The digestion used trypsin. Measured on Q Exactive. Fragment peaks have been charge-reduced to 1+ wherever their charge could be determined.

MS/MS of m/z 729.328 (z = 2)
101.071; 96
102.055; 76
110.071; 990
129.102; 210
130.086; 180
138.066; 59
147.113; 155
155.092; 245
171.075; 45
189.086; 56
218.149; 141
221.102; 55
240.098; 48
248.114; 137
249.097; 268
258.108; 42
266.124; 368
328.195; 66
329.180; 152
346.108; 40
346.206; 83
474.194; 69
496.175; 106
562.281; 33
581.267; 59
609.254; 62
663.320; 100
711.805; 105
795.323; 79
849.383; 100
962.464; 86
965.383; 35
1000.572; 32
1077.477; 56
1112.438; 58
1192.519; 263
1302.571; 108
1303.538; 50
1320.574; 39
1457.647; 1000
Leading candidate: HQDDLGETSEQAK
How sure: 99%
Chemical formula: C58H92N18O26
Share of listed intensity explained: 73%
Cleavages seen: 10 of 12
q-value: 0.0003
Neutral mass: 1456.641 Da
Annotated peaks: 101.07 [imm(Q)], 102.06 [imm(E)], 110.07 [imm(H)], 129.10 [y_1-H2O], 130.09 [y_1-NH3], 147.11 [y_1], 171.08 [internal-TS-H2O], 189.09 [internal-TS], 218.15 [y_2], 240.10 [internal-EQ-H2O], 248.11 [b_2-H2O], 249.10 [b_2-NH3], 258.11 [internal-EQ], 266.12 [b_2], 328.20 [y_3-H2O], 329.18 [y_3-NH3], 346.21 [y_3], 496.18 [b_4], 562.28 [y_5], 581.27 [a_5], 609.25 [b_5], 663.32 [y_6], 795.32 [b_7], 849.38 [y_8], 962.46 [y_9], 965.38 [b_9-H2O], 1077.48 [y_10], 1112.44 [b_10], 1192.52 [y_11], 1302.57 [y_12-H2O], 1303.54 [y_12-NH3], 1320.57 [y_12]